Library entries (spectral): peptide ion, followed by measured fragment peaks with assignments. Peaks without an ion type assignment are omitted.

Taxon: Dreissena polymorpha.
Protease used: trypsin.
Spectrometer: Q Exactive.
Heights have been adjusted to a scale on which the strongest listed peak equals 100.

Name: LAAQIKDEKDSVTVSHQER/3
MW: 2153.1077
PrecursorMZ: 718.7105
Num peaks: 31
157.13 39 a2+
175.12 26 y1+
185.13 58 b2+
200.10 35 int(AQ)
242.19 4 int(IK)
256.16 14 b3+
271.14 13 int(AAQ)
304.16 5 y2+
313.19 5 int(AQI)
328.66 6 y5++
356.23 3 a4+
384.22 28 b4+
428.72 11 y7++
432.22 18 y3+
497.31 3 b5+
547.79 4 b10-H2O++
569.28 35 y4+
600.32 5 b11++
656.31 76 y5+
707.85 5 y12++
755.38 51 y6+
765.37 6 y13++
820.40 4 y14-H2O++
829.41 26 y14++
838.42 5 y7-H2O+
856.43 100 y7+
955.49 16 y8+
985.50 15 y17++
1042.52 31 y9+
1157.55 26 y10+
1285.64 6 y11+
How sure: 0.99

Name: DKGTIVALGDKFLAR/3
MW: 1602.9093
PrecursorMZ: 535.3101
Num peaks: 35
120.08 100 imm F
157.13 5 int(AL-CO)
159.08 8 int(GT)
171.11 5 int(VA)
175.12 35 y1+
185.13 10 int(AL)
185.16 15 int(IV-CO)
187.15 7 int(TI-CO)
213.16 8 int(IV)
215.14 10 int(TI)
226.12 32 b2-H2O+
227.10 9 b2-NH3+
244.13 16 b2+
246.16 5 y2+
254.15 32 int(GTI-H2O)
272.16 12 int(GTI)
283.14 4 b3-H2O+
317.71 8 y5++
359.24 14 y3+
371.23 5 int(GTIV)
403.73 11 y7++
460.27 13 y8++
495.79 18 y9++
506.31 35 y4+
515.29 5 b5+
545.33 18 y10++
634.40 35 y5+
680.90 16 y13++
685.39 8 b7+
749.42 14 y6+
789.42 8 y7-NH3+
806.45 67 y7+
919.53 37 y8+
990.57 62 y9+
1089.64 20 y10+
How sure: 0.99

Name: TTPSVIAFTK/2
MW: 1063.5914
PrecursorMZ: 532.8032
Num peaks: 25
74.06 6 a1+
84.08 18 imm K-NH3
86.10 71 imm L/I
120.08 13 imm F
129.10 32 y1-H2O+
130.09 100 y1-NH3+
147.11 41 y1+
175.11 75 a2+
185.09 37 b2-H2O+
203.10 34 b2+
230.15 6 y2-H2O+
248.16 26 y2+
266.15 29 int(PSV-H2O)
284.16 28 int(PSV)
284.19 6 int(VIA)
371.23 14 int(SVIA)
395.23 19 y3+
397.24 8 int(PSVI)
431.76 43 y8++
466.27 36 y4+
468.28 7 int(PSVIA)
579.35 35 y5+
678.42 27 y6+
765.45 65 y7+
862.50 64 y8+
How sure: 0.99

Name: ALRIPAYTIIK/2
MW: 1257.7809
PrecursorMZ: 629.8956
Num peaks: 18
129.10 84 y1-H2O+
130.09 40 y1-NH3+
136.08 100 imm Y
147.11 78 y1+
157.13 10 a2+
260.20 42 y2+
341.23 10 b3+
434.76 21 b8-H2O++
443.76 28 b8++
622.40 13 b6+
785.46 22 b7+
858.52 9 a8+
868.51 38 b8-H2O+
886.51 68 b8+
971.60 47 a9+
999.60 58 b9+
1084.69 25 a10+
1112.68 20 b10+
How sure: 0.99

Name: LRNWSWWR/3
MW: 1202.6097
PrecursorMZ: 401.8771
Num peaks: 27
86.10 30 imm L/I
112.09 6 imm R-NH3
157.11 4 y1-H2O+
158.09 7 y1-NH3+
159.09 100 imm W
172.59 2 y2-NH3++
175.12 56 y1+
246.12 5 int(WS-CO)
253.17 31 b2-NH3+
265.63 3 y3-NH3++
270.19 14 b2+
274.12 2 int(WS)
344.17 17 y2-NH3+
356.24 6 a3+
361.20 61 y2+
367.21 4 b3-NH3+
384.23 25 b3+
457.23 4 int(RNW)
530.25 5 y3-NH3+
542.32 13 a4+
547.28 71 y3+
570.32 10 b4+
616.30 3 y4-H2O+
629.35 9 a5+
634.31 23 y4+
639.34 8 b5-H2O+
657.34 10 b5+
How sure: 0.99

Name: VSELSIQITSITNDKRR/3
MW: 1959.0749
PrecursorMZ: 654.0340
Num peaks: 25
159.11 23 a2+
169.10 22 b2-H2O+
173.13 11 int(LS-CO)
175.12 58 y1+
187.11 21 b2+
199.07 18 int(SE-H2O)
201.12 10 int(LS)
217.08 21 int(SE)
242.15 16 int(IQ)
298.14 40 b3-H2O+
316.15 14 b3+
459.32 27 y3+
602.35 26 y10++
657.86 18 y11-NH3++
666.37 41 y11++
722.91 33 y12++
757.43 18 y13-H2O++
757.92 19 y13-NH3++
766.43 100 y13++
814.46 15 y14-NH3++
822.97 60 y14++
878.49 15 y15-H2O++
887.50 47 y15++
922.00 16 y16-H2O++
931.01 68 y16++
How sure: 0.99